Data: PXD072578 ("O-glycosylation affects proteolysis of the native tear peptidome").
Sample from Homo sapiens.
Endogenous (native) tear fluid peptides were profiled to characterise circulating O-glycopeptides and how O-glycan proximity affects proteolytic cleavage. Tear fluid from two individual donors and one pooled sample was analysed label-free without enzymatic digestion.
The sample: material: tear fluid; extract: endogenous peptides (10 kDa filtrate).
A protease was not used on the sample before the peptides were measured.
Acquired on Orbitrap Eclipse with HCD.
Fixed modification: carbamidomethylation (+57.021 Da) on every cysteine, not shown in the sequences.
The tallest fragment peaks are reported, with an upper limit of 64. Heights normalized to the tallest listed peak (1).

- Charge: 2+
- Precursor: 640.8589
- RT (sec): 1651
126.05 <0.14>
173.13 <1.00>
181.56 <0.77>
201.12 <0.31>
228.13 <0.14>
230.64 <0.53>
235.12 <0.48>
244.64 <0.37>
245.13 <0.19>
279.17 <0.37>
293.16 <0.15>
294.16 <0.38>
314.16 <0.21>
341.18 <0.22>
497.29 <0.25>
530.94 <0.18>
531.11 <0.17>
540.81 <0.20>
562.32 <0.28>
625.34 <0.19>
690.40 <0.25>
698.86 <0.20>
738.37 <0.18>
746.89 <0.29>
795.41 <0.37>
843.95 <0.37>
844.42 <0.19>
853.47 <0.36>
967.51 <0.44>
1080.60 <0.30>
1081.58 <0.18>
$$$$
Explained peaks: 562.32 y4, 690.40 y5 +K, 853.47 y6 +Y, 967.51 y7 +N, 1080.60 y8 +L, 540.81 y8^2+, 201.12 b2 +SI, 173.13 a2
Likeliest peptide: SILNYKCRKV
Confidence in the match: 99%
PTMs: only the fixed ones
Elemental formula: C56H97N17O15S
Calculated mass: 1279.7071 Da
Error: -3.0 ppm
Explained intensity: 32%
Cleavages seen: 5 of 9
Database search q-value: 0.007
Source protein: Cystatin-D (CST5, P28325)
Residues: 133-142
Taxon: Homo sapiens
Precursor neutral mass: 1279.703 Da